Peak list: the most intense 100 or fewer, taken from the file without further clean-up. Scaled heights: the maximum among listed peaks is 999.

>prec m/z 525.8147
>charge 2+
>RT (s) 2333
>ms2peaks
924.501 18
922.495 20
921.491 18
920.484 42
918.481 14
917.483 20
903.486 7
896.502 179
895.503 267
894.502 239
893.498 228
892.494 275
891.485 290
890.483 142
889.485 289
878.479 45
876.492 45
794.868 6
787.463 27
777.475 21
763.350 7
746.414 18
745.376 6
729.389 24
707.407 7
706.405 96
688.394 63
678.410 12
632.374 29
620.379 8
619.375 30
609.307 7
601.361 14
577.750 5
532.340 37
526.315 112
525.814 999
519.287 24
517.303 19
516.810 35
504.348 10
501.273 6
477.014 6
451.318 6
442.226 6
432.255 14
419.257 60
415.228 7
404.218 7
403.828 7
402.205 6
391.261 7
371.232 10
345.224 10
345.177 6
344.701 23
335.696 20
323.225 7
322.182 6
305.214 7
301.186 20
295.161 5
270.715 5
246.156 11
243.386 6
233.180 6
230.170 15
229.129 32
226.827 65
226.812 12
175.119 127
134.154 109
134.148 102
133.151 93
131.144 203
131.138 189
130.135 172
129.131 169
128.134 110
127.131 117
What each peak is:
175.119  y1
246.156  y2
345.224  y3
432.255  y4
519.287  y5
632.374  y6
419.257  b1
532.340  b2
619.375  b3
706.405  b4
229.129  y2-NH3
415.228  y4-NH3
501.273  y5-H2O
601.361  b3-H2O
688.394  b4-H2O
787.463  b5-H2O
391.261  a1
504.348  a2
678.410  a4
516.810  precursor-H2O²⁺
517.303  precursor-NH3²⁺
525.814  precursor²⁺
345.177  int. SSVA
305.214  cleaved tag
127.131  reporter ion
128.134  reporter ion
129.131  reporter ion
130.135  reporter ion
131.138  reporter ion
131.144  reporter ion
133.151  reporter ion
134.148  reporter ion
134.154  reporter ion
526.315  precursor²⁺ M+1
620.379  b3 M+1
707.407  b4 M+1
Sequence: [TMTpro]-NISSVAR 99%
Modifications: a TMTpro tag on the N-terminus; Mass error: -0.5 ppm; Protein's organism: Bdellovibrio bacteriovorus; Order not fixed by the main ion series: none

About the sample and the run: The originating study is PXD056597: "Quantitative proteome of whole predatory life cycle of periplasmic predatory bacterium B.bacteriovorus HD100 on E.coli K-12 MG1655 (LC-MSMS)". The analysed material came from Bdellovibrio bacteriovorus HD100. The sample: strain: HD100 and K-12 MG1655; material: cell pellet; genotype: wild type; medium: Ca/HEPES buffer. Digestion: trypsin. For these measurements the instrument was Orbitrap Fusion Lumos.